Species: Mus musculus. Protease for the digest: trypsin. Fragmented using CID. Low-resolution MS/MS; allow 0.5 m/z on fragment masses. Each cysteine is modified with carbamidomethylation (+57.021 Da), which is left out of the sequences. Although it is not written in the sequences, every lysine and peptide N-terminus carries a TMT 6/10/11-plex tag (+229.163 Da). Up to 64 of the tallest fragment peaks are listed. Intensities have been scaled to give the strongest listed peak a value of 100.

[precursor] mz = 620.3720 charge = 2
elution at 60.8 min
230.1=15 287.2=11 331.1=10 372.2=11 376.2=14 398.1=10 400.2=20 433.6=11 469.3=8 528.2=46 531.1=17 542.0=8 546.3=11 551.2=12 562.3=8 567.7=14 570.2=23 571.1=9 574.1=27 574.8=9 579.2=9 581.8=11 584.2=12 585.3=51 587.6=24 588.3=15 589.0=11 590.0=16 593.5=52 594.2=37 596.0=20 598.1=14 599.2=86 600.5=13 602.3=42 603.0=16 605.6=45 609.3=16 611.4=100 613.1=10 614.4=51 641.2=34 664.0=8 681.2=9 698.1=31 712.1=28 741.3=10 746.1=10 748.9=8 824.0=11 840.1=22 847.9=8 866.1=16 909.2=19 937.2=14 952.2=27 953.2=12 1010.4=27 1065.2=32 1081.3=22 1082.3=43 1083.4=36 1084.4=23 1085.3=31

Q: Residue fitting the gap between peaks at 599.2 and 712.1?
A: The observed gap, 112.9, agrees with the residue mass of leucine or isoleucine (L/I), 113.1.

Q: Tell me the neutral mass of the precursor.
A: Subtract 1.00728 from the m/z and multiply the result by 2: 1238.729 Da.

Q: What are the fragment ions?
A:
542.0 → y6
599.2 → y7 +G
712.1 → y8 +L
840.1 → y9 +Q
287.2 → b1 +G
400.2 → b2 +L
528.2 → b3 +Q
641.2 → b4 +L
698.1 → b5 +G
866.1 → b7 +PA
937.2 → b8 +A
1065.2 → b10 +AG
681.2 → b5-NH3
372.2 → a2
611.4 → precursor-H2O++

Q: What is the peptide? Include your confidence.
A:
- GLQLGPAAAGR	0.99

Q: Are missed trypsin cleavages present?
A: Missed sites: 0.

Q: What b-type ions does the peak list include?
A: b1, b2, b3, b4, b5, b7, b8 and b10.